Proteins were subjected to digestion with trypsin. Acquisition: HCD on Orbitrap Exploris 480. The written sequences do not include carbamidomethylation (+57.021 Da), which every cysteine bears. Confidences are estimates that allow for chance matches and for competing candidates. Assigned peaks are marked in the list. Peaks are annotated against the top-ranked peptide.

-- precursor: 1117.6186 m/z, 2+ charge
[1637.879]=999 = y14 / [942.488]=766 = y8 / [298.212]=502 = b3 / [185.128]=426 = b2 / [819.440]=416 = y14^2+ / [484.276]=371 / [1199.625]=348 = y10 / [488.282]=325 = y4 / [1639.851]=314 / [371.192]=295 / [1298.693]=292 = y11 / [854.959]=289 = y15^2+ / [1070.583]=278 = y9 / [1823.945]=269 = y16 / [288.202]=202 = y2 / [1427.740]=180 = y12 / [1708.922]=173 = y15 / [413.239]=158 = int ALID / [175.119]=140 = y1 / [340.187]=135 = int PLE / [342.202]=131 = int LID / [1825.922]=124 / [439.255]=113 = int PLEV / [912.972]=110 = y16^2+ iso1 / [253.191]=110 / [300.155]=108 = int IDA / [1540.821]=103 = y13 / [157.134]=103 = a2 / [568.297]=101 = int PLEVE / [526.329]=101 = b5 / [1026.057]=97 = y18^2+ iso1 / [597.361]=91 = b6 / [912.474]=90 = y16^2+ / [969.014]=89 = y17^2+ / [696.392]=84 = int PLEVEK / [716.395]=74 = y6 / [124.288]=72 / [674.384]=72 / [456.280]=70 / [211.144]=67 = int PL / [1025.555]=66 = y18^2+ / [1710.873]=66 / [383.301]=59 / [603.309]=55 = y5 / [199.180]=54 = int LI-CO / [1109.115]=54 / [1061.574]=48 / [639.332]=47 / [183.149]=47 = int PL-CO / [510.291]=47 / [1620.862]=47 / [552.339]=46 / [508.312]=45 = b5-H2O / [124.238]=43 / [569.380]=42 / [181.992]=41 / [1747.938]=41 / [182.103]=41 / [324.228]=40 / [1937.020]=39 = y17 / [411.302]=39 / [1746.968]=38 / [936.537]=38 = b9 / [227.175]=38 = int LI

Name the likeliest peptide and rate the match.
IALIDAPLEVEKPELDAEIR [99%]

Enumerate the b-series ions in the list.
b2, b3, b5, b6 and b9.

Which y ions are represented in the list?
y1, y2, y4, y5, y6, y8, y9, y10, y11, y12, y13, y14, y15, y16, y17 and y18.

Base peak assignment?
The ion observed at m/z 1637.879 is y14. It represents the last 14 residues (PLEVEKPELDAEIR), charge 1+.

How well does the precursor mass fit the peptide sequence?
By calculation the m/z is 1117.6176, which means an error of +0.9 ppm.